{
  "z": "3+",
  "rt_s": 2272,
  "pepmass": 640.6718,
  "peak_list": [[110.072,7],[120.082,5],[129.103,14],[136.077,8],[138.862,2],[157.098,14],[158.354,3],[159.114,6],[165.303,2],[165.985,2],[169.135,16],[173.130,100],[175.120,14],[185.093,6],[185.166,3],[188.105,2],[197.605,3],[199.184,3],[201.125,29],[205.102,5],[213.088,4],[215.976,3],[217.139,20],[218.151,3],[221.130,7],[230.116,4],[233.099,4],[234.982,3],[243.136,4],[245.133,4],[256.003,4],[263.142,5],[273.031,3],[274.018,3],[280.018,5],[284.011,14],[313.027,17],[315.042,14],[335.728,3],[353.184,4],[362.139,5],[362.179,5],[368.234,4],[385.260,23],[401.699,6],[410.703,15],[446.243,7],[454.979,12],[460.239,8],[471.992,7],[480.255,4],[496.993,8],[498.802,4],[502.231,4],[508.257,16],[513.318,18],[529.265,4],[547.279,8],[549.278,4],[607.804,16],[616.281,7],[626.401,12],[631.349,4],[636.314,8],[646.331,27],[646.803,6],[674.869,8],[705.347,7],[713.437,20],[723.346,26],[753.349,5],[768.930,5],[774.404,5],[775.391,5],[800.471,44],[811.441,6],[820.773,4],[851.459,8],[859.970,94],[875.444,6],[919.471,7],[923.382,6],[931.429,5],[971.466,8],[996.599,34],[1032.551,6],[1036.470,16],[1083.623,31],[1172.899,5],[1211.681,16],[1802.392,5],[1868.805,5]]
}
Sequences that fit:
  TVPSSVHQSPVSSLQPIR picked at isotope +1 90%
Chemical formula: C83H139N25O27
Monoisotopic mass: 1918.0272 Da
Matched intensity: 51%
Bond coverage: 12 of 17
From protein: Metal transporter CNNM3 (CNNM3, Q8NE01)
Residues: 591-608
Observed mass: 1918.994 Da (M+1 peak)
Residues the ladder does not order: T1-V2, S4-V6, P10-V11, P16-I17
Peaks accounted for:
110.072,immonium H
157.098,int PS-CO
173.130,a2
175.120,y1
185.093,int PS
201.125,b2
368.234,y3-NH3
385.260,y3
498.802,y9²⁺
508.257,int PSSVH
513.318,y4
626.401,y5
636.314,int PSSVHQ
674.869,y12²⁺
713.437,y6
800.471,y7
811.441,y15²⁺
851.459,y16-NH3²⁺
859.970,y16²⁺
996.599,y9
1083.623,y10
1211.681,y11

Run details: Source organism: Homo sapiens. The technique used to fragment the peptides was HCD.